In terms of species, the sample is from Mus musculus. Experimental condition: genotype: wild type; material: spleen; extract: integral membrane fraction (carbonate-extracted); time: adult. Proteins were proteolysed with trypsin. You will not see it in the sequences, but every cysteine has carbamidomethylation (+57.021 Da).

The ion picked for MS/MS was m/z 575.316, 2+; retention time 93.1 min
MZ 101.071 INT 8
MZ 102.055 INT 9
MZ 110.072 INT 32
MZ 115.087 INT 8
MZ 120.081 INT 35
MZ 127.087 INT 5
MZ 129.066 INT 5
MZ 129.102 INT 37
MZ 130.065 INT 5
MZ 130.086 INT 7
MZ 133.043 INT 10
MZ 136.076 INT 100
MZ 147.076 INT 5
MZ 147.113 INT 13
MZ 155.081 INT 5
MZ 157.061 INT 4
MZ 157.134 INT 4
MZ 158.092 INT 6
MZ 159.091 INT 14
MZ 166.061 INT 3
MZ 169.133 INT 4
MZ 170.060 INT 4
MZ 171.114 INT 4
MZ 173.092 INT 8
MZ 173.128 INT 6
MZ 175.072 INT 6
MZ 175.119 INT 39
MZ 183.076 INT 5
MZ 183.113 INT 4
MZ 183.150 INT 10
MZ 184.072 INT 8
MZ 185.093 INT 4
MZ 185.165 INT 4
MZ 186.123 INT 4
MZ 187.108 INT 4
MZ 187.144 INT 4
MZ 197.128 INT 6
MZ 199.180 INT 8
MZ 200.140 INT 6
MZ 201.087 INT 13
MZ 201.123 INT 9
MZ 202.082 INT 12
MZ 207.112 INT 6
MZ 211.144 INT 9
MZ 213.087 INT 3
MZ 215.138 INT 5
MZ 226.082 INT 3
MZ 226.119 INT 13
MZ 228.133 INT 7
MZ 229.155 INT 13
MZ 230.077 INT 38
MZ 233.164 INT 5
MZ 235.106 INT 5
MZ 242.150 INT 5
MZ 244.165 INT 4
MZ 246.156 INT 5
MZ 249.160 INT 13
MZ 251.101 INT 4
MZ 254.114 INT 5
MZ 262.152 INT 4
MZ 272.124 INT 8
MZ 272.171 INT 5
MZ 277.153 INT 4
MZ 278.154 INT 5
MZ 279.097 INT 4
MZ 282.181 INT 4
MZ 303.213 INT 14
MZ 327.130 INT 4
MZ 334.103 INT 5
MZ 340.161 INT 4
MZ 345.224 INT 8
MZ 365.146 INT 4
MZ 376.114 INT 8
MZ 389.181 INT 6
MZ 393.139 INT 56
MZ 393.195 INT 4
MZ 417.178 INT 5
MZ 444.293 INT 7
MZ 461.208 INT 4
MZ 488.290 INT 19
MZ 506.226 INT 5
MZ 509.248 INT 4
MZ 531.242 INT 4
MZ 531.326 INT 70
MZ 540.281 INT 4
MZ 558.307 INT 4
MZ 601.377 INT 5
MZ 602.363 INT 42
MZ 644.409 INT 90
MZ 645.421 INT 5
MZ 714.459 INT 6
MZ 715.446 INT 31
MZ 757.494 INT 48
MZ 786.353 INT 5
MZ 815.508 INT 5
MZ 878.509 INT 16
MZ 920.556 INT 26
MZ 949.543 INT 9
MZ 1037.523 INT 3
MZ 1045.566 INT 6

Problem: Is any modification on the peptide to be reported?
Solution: No, there is none to report.

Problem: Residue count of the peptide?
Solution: It contains 10 residues.

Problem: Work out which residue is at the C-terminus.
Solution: Arginine (R).

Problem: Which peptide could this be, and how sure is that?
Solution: NDYIISVVAR
Est. probability: 0.99
Next best: none close

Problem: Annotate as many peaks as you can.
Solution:
175.12: y1
246.16: y2
345.22: y3
444.29: y4
531.33: y5
644.41: y6
757.49: y7
920.56: y8
230.08: b2
393.14: b3
506.23: b4
158.09: y1-NH3
376.11: b3-NH3
202.08: a2
365.15: a3
171.11: int. VA
173.13: int. IS-CO
183.11: int. IS-H2O
187.11: int. SV
201.12: int. IS
249.16: int. YI-CO
251.10: int. DY-CO
277.15: int. YI
279.10: int. DY
136.08: immonium Y

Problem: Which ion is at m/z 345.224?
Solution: At m/z 345.224: y3, corresponding to the last 3 residues (VAR), charge 1+.

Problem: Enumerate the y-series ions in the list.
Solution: y1, y2, y3, y4, y5, y6, y7 and y8.

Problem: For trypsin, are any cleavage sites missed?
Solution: No missed sites.

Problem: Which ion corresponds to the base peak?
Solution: m/z: 136.076 | Ion: immonium Y | Description: the immonium ion of tyrosine